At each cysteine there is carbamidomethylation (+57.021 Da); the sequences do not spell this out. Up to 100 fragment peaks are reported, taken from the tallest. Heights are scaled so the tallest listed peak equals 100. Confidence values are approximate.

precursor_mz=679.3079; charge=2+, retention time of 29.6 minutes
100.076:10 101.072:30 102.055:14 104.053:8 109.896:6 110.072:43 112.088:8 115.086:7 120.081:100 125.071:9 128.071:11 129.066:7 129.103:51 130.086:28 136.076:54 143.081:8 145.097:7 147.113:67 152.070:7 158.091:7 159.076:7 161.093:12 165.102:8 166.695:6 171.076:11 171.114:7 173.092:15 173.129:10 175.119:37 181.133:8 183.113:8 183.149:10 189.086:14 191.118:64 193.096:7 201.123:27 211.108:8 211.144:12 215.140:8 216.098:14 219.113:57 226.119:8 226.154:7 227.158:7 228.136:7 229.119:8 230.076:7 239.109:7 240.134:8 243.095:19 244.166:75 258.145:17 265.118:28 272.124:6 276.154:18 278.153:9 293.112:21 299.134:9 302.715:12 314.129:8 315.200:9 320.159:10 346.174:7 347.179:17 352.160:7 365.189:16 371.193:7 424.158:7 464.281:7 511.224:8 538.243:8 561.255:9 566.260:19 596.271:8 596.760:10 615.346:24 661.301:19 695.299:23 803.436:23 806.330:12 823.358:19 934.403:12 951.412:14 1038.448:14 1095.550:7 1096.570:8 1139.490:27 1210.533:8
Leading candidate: FATSQQESNSMK - high
Modified residues: none
Explained intensity: 43%
Bond coverage: 10 of 11
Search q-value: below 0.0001
Protein's organism: Caenorhabditis elegans
Peak annotations:
  101.072 Q immonium
  102.055 E immonium
  104.053 M immonium
  120.081 F immonium
  129.103 y1-H2O
  130.086 y1-NH3
  147.113 y1
  191.118 a2
  219.113 b2
  278.153 y2
  320.159 b3
  347.179 y3-H2O
  365.189 y3
  561.255 y10-H2O++
  566.260 y5
  596.760 y11-H2O++
  695.299 y6
  806.330 y7-NH3
  823.358 y7
  934.403 y8-NH3
  951.412 y8
  1038.448 y9
  1139.490 y10
  1210.533 y11

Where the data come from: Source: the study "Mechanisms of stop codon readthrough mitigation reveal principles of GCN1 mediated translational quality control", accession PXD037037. Species listed for the study: Caenorhabditis elegans and Homo sapiens. The digest was prepared with trypsin. These are HCD spectra acquired on Q Exactive HF.